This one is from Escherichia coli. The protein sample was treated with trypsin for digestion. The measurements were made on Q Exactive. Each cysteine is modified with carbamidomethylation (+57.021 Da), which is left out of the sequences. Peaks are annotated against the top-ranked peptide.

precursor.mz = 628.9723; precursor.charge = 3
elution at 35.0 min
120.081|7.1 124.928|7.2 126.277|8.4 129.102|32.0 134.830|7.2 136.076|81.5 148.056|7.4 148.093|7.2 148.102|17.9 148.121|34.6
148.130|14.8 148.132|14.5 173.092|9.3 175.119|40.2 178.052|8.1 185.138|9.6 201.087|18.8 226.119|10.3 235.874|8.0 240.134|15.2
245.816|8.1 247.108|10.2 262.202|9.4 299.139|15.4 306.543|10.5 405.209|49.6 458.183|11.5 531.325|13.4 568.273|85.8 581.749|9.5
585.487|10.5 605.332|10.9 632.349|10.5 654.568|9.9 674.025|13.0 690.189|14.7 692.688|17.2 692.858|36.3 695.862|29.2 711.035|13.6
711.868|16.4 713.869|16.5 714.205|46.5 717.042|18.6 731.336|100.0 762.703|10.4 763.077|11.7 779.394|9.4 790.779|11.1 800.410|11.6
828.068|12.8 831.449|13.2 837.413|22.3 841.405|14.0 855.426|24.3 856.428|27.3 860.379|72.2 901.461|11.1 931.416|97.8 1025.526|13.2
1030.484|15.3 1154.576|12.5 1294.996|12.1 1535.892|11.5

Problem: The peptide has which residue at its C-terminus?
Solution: Arginine (R).

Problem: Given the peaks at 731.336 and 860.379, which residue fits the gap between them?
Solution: Subtraction gives 129.043, which matches the residue mass of glutamate (E) (129.043).

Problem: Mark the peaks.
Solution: imm. Y 136.076; internal AE-28 173.092; y1 175.119; internal AE 201.087; y3 405.209; y4 568.273; b5 605.332; y5 731.336; b7-18 837.413; b7 855.426; y6 860.379; y7 931.416; b9 1025.526; y8 1030.484; b10 1154.576

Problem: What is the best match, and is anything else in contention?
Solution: LAKYEYSVAEYYTER
Assignment confidence: confident, 99%

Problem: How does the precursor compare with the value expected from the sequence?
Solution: Calculation gives m/z 628.9720, hence an error of +0.5 ppm.

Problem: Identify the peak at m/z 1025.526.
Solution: At m/z 1025.526: b9, corresponding to the first 9 residues (LAKYEYSVA), charge 1+.

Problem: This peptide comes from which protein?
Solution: Outer membrane protein assembly factor BamD (bamD, P0AC04), residues 174 to 188.